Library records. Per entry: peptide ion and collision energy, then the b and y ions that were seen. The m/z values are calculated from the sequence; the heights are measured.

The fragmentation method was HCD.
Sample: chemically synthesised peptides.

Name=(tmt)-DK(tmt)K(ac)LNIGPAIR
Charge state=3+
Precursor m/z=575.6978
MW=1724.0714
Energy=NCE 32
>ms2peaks
175.119 69 (y1) / 345.197 25 (b1) / 351.731 13 (b2^2) / 436.784 36 (b3^2) /
456.293 19 (y4) / 493.326 47 (b4^2) / 513.314 39 (y5) / 550.347 83 (b5^2) /
606.889 48 (b6^2) / 626.398 22 (y6) / 635.400 81 (b7^2) / 683.927 8 (b8^2) /
690.948 53 (y10^2) / 719.445 100 (b9^2) / 740.441 39 (y7) / 775.987 41 (b10^2) /
853.525 13 (y8) / 1023.631 12 (y9)

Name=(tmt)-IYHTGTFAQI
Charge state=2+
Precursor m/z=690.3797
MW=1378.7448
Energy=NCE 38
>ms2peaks
132.102 5 (y1) / 260.160 11 (y2) / 331.198 5 (y3) / 343.254 35 (b1) /
401.226 57 (b5^2) / 451.750 100 (b6^2) / 506.318 78 (b2) / 525.284 41 (b7^2) /
560.803 38 (b8^2) / 624.832 8 (b9^2) / 643.377 65 (b3) / 744.424 19 (b4) /
801.446 16 (b5) / 902.493 16 (b6) / 1049.562 11 (b7) / 1120.599 8 (b8)

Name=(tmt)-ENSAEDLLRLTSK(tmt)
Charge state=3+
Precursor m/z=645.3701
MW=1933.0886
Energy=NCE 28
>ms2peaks
359.213 6 (b1) / 376.276 5 (y1) / 417.274 2 (y5^2) / 463.308 7 (y2) /
473.256 1 (b2) / 473.816 1 (y6^2) / 530.358 100 (y7^2) / 560.288 1 (b3) /
564.355 9 (y3) / 587.871 21 (y8^2) / 629.335 13 (b9^2) / 677.440 7 (y4) /
685.878 1 (b10^2) / 731.427 2 (y11^2) / 736.401 1 (b11^2) / 760.367 5 (b5) /
779.917 2 (b12^2) / 788.449 4 (y12^2) / 875.394 22 (b6) / 988.478 3 (b7)

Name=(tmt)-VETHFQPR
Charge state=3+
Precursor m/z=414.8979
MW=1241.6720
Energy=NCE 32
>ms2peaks
175.119 52 (y1) / 272.172 30 (y2) / 329.239 10 (b1) / 342.682 19 (y5^2) /
348.698 23 (b4^2) / 400.230 28 (y3) / 422.232 5 (b5^2) / 458.281 44 (b2) /
486.261 4 (b6^2) / 547.299 100 (y4) / 559.329 56 (b3) / 684.358 10 (y5) /
696.388 13 (b4)